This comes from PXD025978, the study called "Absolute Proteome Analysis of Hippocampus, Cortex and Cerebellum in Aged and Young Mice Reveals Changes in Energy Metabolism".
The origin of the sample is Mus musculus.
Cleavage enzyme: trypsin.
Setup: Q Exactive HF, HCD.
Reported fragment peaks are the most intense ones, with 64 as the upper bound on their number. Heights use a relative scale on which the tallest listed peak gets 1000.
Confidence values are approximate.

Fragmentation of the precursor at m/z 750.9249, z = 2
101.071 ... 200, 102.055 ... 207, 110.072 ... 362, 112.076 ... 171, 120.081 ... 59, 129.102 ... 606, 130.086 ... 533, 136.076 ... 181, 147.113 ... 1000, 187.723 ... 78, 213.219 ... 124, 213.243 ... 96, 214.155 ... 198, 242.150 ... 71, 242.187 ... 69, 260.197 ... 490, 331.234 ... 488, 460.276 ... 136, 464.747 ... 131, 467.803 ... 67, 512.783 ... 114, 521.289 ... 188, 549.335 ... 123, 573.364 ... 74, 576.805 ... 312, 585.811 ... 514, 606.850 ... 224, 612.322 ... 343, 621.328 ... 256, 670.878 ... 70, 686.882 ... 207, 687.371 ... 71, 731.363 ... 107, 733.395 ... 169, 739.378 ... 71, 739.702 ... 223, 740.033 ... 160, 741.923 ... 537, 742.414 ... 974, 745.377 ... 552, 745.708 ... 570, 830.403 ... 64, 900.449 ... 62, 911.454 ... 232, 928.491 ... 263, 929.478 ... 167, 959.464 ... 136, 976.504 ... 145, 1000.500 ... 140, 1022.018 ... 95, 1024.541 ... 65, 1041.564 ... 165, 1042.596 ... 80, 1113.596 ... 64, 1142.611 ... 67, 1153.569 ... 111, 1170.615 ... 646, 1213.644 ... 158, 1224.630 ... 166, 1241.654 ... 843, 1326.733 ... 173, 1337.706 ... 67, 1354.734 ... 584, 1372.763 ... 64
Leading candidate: QLQARTTELEALK
Certainty: 99%
Chemical formula: C64H113N19O22; Mass error: +3.0 ppm; Explained intensity: 68%; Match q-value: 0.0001; Source protein: Neurofilament heavy polypeptide (Nefh, P19246); Order taken from the database: Q1-L2, Q3-E8
What each peak is: 147.113 y1, 260.197 y2, 331.234 y3, 460.276 y4, 573.364 y5, 242.150 b2, 928.491 b8, 464.747 b8^2, 1041.564 b9, 521.289 b9^2, 1170.615 b10, 585.811 b10^2, 1241.654 b11, 621.328 b11^2, 1354.734 b12, 129.102 y1-H2O, 130.086 y1-NH3, 242.187 y2-H2O, 1042.596 y9-H2O, 911.454 b8-NH3, 1024.541 b9-NH3, 576.805 b10-H2O^2, 1224.630 b11-NH3, 612.322 b11-H2O^2, 1337.706 b12-NH3, 101.071 a1, 214.155 a2, 1142.611 a10, 1326.733 a12, 741.923 precursor-H2O^2, 742.414 precursor-NH3^2, 102.055 Imm-E